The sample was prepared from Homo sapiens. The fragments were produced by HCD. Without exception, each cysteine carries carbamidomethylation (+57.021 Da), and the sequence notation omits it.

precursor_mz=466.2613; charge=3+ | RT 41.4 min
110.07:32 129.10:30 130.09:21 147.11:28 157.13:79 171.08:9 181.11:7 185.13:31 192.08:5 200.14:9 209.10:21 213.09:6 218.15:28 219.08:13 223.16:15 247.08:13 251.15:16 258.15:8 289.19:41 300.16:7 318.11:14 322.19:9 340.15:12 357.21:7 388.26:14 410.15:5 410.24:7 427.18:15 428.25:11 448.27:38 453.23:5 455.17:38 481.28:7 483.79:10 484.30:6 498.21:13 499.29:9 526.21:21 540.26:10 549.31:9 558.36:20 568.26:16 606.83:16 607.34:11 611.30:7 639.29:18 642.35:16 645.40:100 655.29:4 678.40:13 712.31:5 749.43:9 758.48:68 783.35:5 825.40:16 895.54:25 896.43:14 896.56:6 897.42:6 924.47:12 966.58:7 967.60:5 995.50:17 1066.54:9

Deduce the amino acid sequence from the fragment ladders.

Taking the precursor at m/z 466.2613 with its charge of 3+, we get a neutral mass of 1395.762 Da.

y series (read from the C-terminus; start 19.018, water plus a proton):
y1 147.11: +128.09 = K
y2 218.15: +71.04 = A
y3 289.19: +71.04 = A
y4 388.26: +99.07 = V
y6 558.36: +170.10 = perhaps A + V, or G + L/I (order unknown)
y7 645.40: +87.04 = S
y8 758.48: +113.08 = L/I
y9 895.54: +137.06 = H
y10 966.58: +71.04 = A
Mass difference, last y ion to MH+: 430.19 = a stretch of undetermined residues

b series, read from the N-terminus, beginning at a proton (1.007):
b2 185.13: +184.12 = perhaps A + L/I (order unknown)
b3 300.16: +115.03 = D
b? 639.29: +339.13 = a stretch of undetermined residues
b? 896.43: +257.14 = perhaps E + K, or R + T (order unknown)

Joining the ladders at b 300.16 and y 966.58: 131.04 = M
Joining the ladders at b 896.43 and y 558.36: 57.01 = G
Joining the ladders at b 896.43 and y 388.26: 113.09 = L/I

These steps get as far as (184.12 Da)DMAHLSGLVAAK, leaving the gaps open. L stands for leucine or isoleucine, which have the same mass.

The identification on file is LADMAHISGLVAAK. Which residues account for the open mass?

184.12: LA, 184.121 by calculation
Calculated mass 1395.754 Da; observed 1395.762 Da.

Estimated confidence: 0.99
Peak identities: [(147.11, "y1"), (218.15, "y2"), (289.19, "y3"), (388.26, "y4"), (558.36, "y6"), (645.40, "y7"), (758.48, "y8"), (895.54, "y9"), (448.27, "y9++"), (966.58, "y10"), (483.79, "y10++"), (549.31, "y11++"), (606.83, "y12++"), (642.35, "y13++"), (185.13, "b2"), (300.16, "b3"), (639.29, "b6"), (896.43, "b9"), (129.10, "y1-H2O"), (130.09, "y1-NH3"), (200.14, "y2-H2O"), (157.13, "a2"), (611.30, "a6"), (181.11, "internal AH-CO"), (209.10, "internal AH"), (219.08, "internal DM-CO"), (223.16, "internal HI-CO"), (247.08, "internal DM"), (251.15, "internal HI"), (258.15, "internal ISG"), (318.11, "internal ADM"), (322.19, "internal AHI"), (340.15, "internal MAH"), (357.21, "internal SGLV"), (453.23, "internal MAHI"), (455.17, "internal DMAH"), (110.07, "immonium H")]